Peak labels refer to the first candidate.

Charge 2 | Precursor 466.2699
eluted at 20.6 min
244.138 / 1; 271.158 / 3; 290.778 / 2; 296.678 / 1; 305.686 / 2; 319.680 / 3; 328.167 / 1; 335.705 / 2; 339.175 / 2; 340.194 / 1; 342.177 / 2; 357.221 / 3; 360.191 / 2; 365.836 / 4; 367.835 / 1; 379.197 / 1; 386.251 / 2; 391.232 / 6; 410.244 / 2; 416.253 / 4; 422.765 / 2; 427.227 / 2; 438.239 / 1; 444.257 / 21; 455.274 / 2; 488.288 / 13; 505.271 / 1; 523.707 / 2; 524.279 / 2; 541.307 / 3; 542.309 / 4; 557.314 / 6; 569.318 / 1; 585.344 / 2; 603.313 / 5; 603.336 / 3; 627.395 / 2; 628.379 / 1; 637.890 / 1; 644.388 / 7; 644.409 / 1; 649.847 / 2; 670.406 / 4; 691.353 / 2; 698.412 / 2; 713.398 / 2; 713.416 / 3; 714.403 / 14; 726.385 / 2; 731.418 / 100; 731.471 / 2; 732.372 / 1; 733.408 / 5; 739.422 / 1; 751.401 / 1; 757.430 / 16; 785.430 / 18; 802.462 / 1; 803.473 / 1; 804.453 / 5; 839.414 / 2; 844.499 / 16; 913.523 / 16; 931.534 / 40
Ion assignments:
y6	731.418
precursor	931.534
b4	444.257
b7	785.430
a7	757.430
y7	844.499
y6-NH3	714.403
y4	488.288
y5	644.388
y3	391.232
y6-H2O	713.416
b5²⁺	271.158
b5	541.307
internal-LSR	357.221
b6²⁺	319.680
b5-NH3	524.279
b4-NH3	427.227
internal-SR	244.138
First choice: SLSRPPFK - 99%
Modified residues: none | Formula: C43H70N12O11 | Matched intensity: 70% | Bond coverage: 7 of 7 | Source protein: Aldehyde dehydrogenase (CCNA_03695, A0A0H3CCV8) | Residues: 9-16 | Protein's organism: Caulobacter vibrioides | Precursor neutral mass: 930.525 Da | Peptide ends: one end was not made by the enzyme

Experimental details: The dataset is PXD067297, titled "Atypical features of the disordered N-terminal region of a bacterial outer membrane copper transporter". The sample material stems from Caulobacter vibrioides NA1000. Protease: trypsin. What were the spectra measured on? timsTOF Pro.